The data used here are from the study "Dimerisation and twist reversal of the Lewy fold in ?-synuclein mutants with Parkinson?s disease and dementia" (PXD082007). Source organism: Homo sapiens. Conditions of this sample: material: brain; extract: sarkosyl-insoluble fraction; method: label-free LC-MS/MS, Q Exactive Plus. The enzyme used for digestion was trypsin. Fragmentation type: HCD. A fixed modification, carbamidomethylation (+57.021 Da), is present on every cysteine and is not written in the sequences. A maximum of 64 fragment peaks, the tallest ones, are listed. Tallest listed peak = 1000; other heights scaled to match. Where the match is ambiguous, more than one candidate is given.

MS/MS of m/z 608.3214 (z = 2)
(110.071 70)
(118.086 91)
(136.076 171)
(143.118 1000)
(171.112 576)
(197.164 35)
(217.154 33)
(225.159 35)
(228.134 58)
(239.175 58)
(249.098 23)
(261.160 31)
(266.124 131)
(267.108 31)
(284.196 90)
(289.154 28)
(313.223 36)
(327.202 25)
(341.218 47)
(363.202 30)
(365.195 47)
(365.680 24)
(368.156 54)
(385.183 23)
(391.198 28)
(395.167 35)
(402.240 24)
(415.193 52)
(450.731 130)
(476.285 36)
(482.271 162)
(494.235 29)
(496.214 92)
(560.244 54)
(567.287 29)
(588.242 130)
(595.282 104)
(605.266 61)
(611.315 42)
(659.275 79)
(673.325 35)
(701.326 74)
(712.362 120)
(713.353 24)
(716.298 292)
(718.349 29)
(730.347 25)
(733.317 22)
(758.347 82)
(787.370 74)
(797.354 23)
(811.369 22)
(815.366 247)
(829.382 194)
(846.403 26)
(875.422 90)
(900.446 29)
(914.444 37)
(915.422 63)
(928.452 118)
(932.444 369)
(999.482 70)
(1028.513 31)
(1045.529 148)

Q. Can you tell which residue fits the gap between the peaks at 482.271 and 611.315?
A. Delta = 129.044; match: glutamate (E) (residue mass 129.043).

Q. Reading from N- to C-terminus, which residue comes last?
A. Valine [V].

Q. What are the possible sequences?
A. {"GILGYTEHQVV": 0.99}

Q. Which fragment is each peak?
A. {"110.071": "Imm-H", "118.086": "y1", "136.076": "Imm-Y", "143.118": "a2", "171.112": "b2", "217.154": "y2", "228.134": "internal-QV", "249.098": "internal-EH-H2O", "266.124": "internal-HQ", "267.108": "internal-EH", "284.196": "b3", "313.223": "a4", "327.202": "y3-H2O", "341.218": "b4", "365.195": "internal-HQV", "368.156": "internal-TEH", "395.167": "internal-EHQ", "482.271": "y4", "494.235": "internal-EHQV", "496.214": "internal-TEHQ", "611.315": "y5", "712.362": "y6", "875.422": "y7", "915.422": "y8-NH3", "932.444": "y8", "999.482": "b9", "1045.529": "y9"}

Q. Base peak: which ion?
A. It is a2 at m/z 143.118: the first 2 residues (GI), charge 1+, minus CO.

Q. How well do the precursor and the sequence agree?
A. Calculation gives m/z 608.3220, hence an error of -1.1 ppm.